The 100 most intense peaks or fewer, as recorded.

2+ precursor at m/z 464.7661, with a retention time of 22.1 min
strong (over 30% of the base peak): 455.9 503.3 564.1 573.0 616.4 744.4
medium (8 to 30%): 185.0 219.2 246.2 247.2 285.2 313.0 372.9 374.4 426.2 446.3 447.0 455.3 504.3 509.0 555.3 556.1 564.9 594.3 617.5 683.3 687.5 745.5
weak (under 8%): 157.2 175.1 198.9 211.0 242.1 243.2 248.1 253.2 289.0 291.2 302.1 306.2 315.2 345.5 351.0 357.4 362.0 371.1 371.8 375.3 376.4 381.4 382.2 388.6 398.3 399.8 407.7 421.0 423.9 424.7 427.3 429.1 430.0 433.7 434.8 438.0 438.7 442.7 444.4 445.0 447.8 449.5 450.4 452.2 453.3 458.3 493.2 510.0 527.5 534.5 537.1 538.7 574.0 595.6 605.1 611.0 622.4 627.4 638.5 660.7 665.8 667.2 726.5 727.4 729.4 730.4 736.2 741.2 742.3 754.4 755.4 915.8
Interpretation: ALGALEQAR
How sure: confident
Mods: none; Molecular formula: C39H69N13O13; Mass error: +4.2 ppm; Cleavages seen: 7 of 8; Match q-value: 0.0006; Protein match: TPR-repeat-containing chaperone protein DNAJ, putative (Tb07.28B13.340, Q57WH8); Order not shown by the fragments: A1-L2
Fragment matches: 175.1 y1, 185.0 b2, 242.1 b3, 246.2 y2, 285.2 a4, 313.0 b4, 372.9 y7²⁺, 374.4 y3, 375.3 y3 iso1, 426.2 b5, 427.3 b5 iso1, 455.9 precursor-H2O²⁺, 503.3 y4, 504.3 y4 iso1, 555.3 b6, 556.1 b6 iso1, 616.4 y5, 617.5 y5 iso1, 683.3 b7, 687.5 y6, 727.4 y7-NH3, 744.4 y7, 745.5 y7 iso1, 754.4 b8, 755.4 b8 iso1

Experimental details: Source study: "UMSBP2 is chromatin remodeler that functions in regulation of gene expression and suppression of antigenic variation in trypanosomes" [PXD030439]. Taxon: Trypanosoma brucei. Experimental condition: material: cell lysate; treatment: affinity pull-down with TbUMSBP2 bait; extract: high-salt eluate, SDS-PAGE gel band, tryptic digest. Cleaved with trypsin. MS/MS on LTQ Orbitrap, fragmentation by CID. The fragment scans are low resolution (about ±0.5 m/z).